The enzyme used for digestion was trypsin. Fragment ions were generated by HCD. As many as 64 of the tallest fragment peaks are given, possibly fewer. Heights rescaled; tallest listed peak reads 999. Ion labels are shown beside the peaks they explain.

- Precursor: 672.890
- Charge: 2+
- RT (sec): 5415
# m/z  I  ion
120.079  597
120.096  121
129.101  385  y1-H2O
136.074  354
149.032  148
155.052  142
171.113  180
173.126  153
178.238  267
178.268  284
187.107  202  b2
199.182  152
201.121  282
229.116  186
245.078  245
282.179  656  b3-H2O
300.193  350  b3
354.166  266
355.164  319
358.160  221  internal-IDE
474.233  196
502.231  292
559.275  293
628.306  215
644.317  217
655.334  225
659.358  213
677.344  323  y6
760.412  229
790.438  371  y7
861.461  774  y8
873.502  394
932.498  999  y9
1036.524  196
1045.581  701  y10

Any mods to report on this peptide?
No, none.

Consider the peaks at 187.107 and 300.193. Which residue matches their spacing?
A gap of 113.086 fits leucine or isoleucine (L/I), residue mass 113.084.

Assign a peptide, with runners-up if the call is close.
VSILAAIDEASKK - high

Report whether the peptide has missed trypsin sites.
Missed cleavages: 1; C-terminal to K12.